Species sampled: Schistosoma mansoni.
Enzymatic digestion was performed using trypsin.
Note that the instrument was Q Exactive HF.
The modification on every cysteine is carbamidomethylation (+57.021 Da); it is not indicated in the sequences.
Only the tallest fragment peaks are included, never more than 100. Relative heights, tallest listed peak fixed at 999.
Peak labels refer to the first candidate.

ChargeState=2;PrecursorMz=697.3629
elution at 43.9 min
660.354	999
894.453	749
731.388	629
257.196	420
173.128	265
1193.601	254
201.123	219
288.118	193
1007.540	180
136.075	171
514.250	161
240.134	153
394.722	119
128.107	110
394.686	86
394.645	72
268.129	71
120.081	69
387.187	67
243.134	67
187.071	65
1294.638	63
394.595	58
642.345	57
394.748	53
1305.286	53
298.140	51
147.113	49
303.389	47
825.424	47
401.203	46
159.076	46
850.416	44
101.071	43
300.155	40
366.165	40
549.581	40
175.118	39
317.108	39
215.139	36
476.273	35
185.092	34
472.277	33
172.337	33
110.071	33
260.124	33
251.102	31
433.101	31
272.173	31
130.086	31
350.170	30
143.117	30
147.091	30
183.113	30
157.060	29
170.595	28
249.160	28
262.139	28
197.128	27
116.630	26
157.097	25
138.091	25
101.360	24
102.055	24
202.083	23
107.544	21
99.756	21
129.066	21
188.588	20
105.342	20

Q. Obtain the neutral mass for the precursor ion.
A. From (m/z − 1.00728) × 2 we get 1392.711 Da.

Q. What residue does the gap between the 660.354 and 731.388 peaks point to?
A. A difference of 71.034 is observed; it matches alanine (A), residue mass 71.037.

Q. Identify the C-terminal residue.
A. Lysine, written K.

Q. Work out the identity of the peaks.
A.
102.055  imm(E)
130.086  y1-NH3
136.075  imm(Y)
147.113  y1
157.097  internal-PS-CO
159.076  internal-TG
173.128  a2
183.113  b2-H2O
185.092  internal-PS
187.071  internal-GE
197.128  internal-TL-H2O
201.123  b2
215.139  internal-TL
240.134  b3-H2O
243.134  internal-EL
262.139  y2
288.118  internal-TGE
300.155  internal-GEL
387.187  b4
401.203  internal-TGEL
476.273  y4
514.250  internal-PSTLD
642.345  y6-H2O
660.354  y6
731.388  y7
894.453  y8
1007.540  y9
1193.601  y11
1294.638  y12

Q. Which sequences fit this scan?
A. VTGELYAPSTLDK
Confidence in the match: 99%